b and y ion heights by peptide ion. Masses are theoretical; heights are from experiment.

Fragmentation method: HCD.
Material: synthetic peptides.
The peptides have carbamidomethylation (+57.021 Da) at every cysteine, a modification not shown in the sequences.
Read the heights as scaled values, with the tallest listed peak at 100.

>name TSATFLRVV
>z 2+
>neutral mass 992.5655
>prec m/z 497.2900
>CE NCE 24
# mass/charge,I(rel),Ion
118.086,4,y1
189.087,62,b2
217.155,9,y2
260.124,14,b3
317.208,4,y5++
361.172,19,b4
367.732,6,y6++
373.256,20,y3
389.216,12,b7++
403.250,6,y7++
438.751,11,b8++
446.766,3,y8++
486.340,49,y4
508.240,4,b5
621.324,2,b6
633.408,74,y5
734.456,89,y6
777.425,11,b7
805.493,100,y7
876.494,6,b8
892.525,15,y8
$$$$

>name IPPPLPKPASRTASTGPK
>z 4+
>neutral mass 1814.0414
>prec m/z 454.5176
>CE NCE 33
# mass/charge,I(rel),Ion
147.113,2,y1
211.144,11,b2
244.166,4,y2
301.187,3,y3
308.197,7,b3
358.196,10,y11+++
402.235,3,y4
405.250,14,b4
433.246,5,y13+++
452.746,2,y9++
470.940,3,y14+++
488.265,5,y10++
489.267,1,y5
503.291,17,y15+++
535.642,100,y16+++
536.791,58,y11++
567.993,10,y17+++
600.838,5,y12++
649.365,59,y13++
705.907,9,y14++
754.433,33,y15++
802.960,8,y16++
1072.575,10,y11
1297.722,2,y13
$$$$

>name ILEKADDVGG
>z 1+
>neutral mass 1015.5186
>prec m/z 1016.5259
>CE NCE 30
# mass/charge,I(rel),Ion
227.175,54,b2
356.218,35,b3
484.313,33,b4
555.350,65,b5
661.315,48,y7
670.377,58,b6
785.404,78,b7
790.358,18,y8
884.472,100,b8
903.442,12,y9
$$$$

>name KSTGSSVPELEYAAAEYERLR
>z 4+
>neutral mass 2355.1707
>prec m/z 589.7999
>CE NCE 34
# mass/charge,I(rel),Ion
175.119,19,y1
216.134,2,b2
222.656,3,y3++
288.203,5,y2
317.182,1,b3
360.193,3,y9+++
368.709,6,y5++
372.698,3,b8++
374.203,1,b4
433.230,2,y6++
444.304,6,y3
461.235,5,b5
468.749,9,y7++
493.761,2,b10++
504.267,28,y8++
539.786,44,y9++
548.267,36,b6
570.621,44,y14+++
621.317,100,y10++
647.336,51,b7
685.839,74,y11++
736.410,4,y5
742.381,96,y12++
806.902,58,y13++
855.428,83,y14++
865.453,2,y6
873.431,21,b9
936.490,3,y7
986.515,3,b10
1007.527,2,y8
1078.564,2,y9
1115.558,3,b11
$$$$